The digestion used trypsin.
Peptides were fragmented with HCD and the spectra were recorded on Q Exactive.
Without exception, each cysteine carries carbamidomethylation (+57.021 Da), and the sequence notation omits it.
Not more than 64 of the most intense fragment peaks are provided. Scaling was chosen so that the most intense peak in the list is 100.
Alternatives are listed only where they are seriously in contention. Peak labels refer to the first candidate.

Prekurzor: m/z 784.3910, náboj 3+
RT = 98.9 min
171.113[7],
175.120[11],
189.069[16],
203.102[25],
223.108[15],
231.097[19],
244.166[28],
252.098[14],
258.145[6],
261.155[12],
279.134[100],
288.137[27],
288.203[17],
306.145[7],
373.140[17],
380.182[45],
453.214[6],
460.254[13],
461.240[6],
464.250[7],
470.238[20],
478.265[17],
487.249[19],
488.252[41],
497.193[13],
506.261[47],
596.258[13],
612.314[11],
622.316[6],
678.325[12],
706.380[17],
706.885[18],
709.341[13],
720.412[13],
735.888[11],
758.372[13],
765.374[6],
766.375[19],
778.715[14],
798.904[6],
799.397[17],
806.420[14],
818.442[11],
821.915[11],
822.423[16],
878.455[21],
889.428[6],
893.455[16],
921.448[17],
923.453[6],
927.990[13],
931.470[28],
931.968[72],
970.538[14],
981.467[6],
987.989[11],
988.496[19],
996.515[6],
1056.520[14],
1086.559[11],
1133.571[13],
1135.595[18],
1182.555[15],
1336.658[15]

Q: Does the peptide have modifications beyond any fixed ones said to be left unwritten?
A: No reportable modification.

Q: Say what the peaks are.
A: y1 +R = 175.120 | y2 +L = 288.203 | y5 +CTE = 678.325 | y6 +K = 806.420 | y7 +D = 921.448 | y9 +NF = 1182.555 | y12^2 +AYL = 765.374 | y13^2 +L = 821.915 | y14^2 +I = 878.455 | y15^2 +V = 927.990 | y16^2 +H = 996.515 | b4 = 497.193 | b5 +V = 596.258 | b6 +I = 709.341 | b7 +L = 822.423 | b8 +A = 893.455 | b9 +Y = 1056.520 | precursor-NH3^3 = 778.715

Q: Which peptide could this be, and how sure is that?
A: ACQHVILAYLNFDKCTELR
Match probability: 99%